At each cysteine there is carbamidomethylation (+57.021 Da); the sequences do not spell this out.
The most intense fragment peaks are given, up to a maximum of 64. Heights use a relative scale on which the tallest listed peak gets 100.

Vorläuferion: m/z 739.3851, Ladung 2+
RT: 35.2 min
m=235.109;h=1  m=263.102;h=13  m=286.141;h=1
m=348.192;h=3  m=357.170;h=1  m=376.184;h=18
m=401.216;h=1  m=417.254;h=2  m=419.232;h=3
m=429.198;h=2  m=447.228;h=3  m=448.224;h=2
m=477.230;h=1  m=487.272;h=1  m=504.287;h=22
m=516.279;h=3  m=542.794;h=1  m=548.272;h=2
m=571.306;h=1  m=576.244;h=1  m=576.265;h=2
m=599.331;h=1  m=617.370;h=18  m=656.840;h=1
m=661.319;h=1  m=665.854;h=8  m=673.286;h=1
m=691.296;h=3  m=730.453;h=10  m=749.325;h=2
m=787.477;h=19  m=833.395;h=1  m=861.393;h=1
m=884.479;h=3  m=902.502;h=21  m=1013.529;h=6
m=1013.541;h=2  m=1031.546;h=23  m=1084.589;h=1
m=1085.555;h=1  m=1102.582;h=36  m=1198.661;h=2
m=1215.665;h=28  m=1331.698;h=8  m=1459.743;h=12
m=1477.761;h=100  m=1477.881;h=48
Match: FDLAEDGLLSNKR
Certainty: 99%
PTMs: none | Precursor error: -1.1 ppm | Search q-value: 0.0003 | Organism: Caulobacter vibrioides | Precursor neutral mass: 1476.756 Da | Termini: one end was not made by the enzyme | Order not fixed by the main ion series: N11-R13
Assignments: 235.11 is a2; 263.10 is b2; 286.14 is int. DGL; 348.19 is a3; 376.18 is b3; 417.25 is y3; 429.20 is int. DLAE; 447.23 is b4; 504.29 is y4; 516.28 is y9²⁺; 542.79 is y10-H2O²⁺; 548.27 is a5; 576.27 is b5; 599.33 is y11-H2O²⁺; 617.37 is y5; 656.84 is y12-H2O²⁺; 665.85 is y12²⁺; 673.29 is b6-H2O; 691.30 is b6; 730.45 is y6; 787.48 is y7; 833.40 is a8; 861.39 is b8; 902.50 is y8; 1013.54 is y9-H2O; 1031.55 is y9; 1085.56 is y10-NH3; 1102.58 is y10; 1215.67 is y11; 1477.76 is prec

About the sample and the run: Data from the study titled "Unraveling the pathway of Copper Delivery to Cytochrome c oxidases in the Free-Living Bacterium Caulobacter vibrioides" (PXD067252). The sample comes from Caulobacter vibrioides NA1000. Experimental condition: strain: NA1000; material: whole cells. The digestion used trypsin. What were the spectra measured on? timsTOF Pro.